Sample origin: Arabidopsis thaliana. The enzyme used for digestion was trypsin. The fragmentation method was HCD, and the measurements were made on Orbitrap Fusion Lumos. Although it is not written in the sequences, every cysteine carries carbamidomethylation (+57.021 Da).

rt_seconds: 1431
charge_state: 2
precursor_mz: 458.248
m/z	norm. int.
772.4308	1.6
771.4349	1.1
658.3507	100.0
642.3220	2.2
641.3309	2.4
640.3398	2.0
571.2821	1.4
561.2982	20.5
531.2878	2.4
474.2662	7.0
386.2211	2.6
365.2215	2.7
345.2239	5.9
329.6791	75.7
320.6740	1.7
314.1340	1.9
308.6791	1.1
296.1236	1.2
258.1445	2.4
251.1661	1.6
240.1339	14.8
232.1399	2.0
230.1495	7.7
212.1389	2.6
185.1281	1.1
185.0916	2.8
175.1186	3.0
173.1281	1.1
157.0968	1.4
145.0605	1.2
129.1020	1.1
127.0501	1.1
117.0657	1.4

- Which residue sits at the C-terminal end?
  R (arginine).

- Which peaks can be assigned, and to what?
  y1 at 175.1186; y2 at 232.1399; y3 at 345.2239; y4 at 474.2662; y5 at 561.2982; y6 at 658.3507; y6++ at 329.6791; y7 at 771.4349; y7++ at 386.2211; b2 at 145.0605; b3 at 258.1445; y6-H2O at 640.3398; y6-NH3 at 641.3309; y6-H2O++ at 320.6740; b2-H2O at 127.0501; b3-H2O at 240.1339; a2 at 117.0657; a3 at 230.1495; internal PS-CO at 157.0968; internal PS at 185.0916; internal PSE-H2O at 296.1236; internal PSE at 314.1340

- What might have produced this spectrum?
  GSIPSEIGR
Match confidence: firm

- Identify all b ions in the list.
  b2 and b3.

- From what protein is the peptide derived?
  MDIS1-interacting receptor like kinase 2 (MIK2, Q8VZG8), residues 180 to 188 (shared; other genes: 4).

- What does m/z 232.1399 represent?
  m/z 232.1399: y2, the last 2 residues (GR), charge 1+.